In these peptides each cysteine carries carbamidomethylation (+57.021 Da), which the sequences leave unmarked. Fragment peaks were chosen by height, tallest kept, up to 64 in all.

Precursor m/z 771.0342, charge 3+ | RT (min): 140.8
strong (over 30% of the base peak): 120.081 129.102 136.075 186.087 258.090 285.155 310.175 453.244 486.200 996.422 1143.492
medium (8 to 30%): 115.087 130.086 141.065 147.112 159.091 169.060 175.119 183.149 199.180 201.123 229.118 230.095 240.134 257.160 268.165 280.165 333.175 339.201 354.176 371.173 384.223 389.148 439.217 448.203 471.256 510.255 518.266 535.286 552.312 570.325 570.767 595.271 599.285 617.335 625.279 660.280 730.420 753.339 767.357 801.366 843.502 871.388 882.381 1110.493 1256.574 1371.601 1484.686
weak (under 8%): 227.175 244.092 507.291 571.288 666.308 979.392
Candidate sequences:
1) ANVVSVPCLDLFNEQDAEYK: 99%
Modified residues: only the fixed ones
Formula: C101H155N25O35S
Theoretical neutral mass: 2310.0838 Da
Cleavages seen: 17 of 19
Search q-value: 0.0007
Precursor neutral mass: 2310.081 Da
Order not fixed by the main ion series: A1-N2, P7-C8
Peak identities: y1 at 147.112 | y2 at 310.175 | y3 at 439.217 | y4 at 510.255 | y5 at 625.279 | y6 at 753.339 | y7 at 882.381 | y8 at 996.422 | y9 at 1143.492 | y10 at 1256.574 | y11 at 1371.601 | y12 at 1484.686 | y14^2+ at 871.388 | b2 at 186.087 | b3 at 285.155 | b4 at 384.223 | b5 at 471.256 | b6 at 570.325 | y1-H2O at 129.102 | y1-NH3 at 130.086 | y8-NH3 at 979.392 | b2-NH3 at 169.060 | b5-H2O at 453.244 | b6-H2O at 552.312 | a3 at 257.160 | internal LD-CO at 201.123 | internal LD at 229.118 | internal PC-CO at 230.095 | internal NE at 244.092 | internal PC at 258.090 | internal PCL at 371.173 | internal CLD at 389.148 | internal PCLD at 486.200 | internal PCLDL at 599.285 | Imm-F at 120.081 | Imm-Y at 136.075

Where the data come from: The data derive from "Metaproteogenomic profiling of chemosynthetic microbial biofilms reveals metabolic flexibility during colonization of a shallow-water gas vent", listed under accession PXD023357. The sample: organism: microbial mat metagenome (Epsilon- and Gammaproteobacteria); material: filamentous microbial biofilm; setting: shallow-water marine gas vent, about 3 m depth; extract: total protein, Laemmli buffer and urea, in-gel trypsin digest; method: label-free nanoLC-MS/MS, C18, Q Exactive HF, data-dependent acquisition. The peptides come from proteins digested with trypsin.